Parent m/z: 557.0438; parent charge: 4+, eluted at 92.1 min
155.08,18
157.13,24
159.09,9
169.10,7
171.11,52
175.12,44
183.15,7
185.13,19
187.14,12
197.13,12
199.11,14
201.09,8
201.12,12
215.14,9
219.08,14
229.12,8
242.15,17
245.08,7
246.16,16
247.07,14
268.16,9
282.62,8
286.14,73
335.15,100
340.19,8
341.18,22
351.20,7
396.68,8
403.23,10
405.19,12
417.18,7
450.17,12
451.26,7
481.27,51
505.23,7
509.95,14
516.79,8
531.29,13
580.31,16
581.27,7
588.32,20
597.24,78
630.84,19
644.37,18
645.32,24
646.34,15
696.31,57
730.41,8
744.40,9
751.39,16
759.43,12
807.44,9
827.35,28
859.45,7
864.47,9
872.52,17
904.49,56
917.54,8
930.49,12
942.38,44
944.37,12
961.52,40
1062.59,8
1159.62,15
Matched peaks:
y1: 175.12
y3: 403.23
y4: 531.29
y5: 644.37
y6: 807.44
y7: 904.49
y8++: 516.79
b5: 581.27
b7++: 405.19
b9++: 505.23
b5-NH3++: 282.62
b7-NH3++: 396.68
Matches:
- KAEHDLDEAALKPYLQLDR - firm, 99%
Mods: none; Molecular formula: C98H157N27O32; Intensity explained: 16%; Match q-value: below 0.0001; Organism: Ruegeria pomeroyi; Order not shown by the fragments: K1-D5, L6-D7, E8-A9, A10-L11, L17-D18

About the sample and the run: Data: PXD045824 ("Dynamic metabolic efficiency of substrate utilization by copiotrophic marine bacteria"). Organisms in this study: Alteromonas macleodii and Ruegeria pomeroyi DSS-3. Recorded for this sample: strain: DSS-3; material: cells; medium: acetate. Cleaved with trypsin. The instrument in this experiment was Orbitrap Fusion.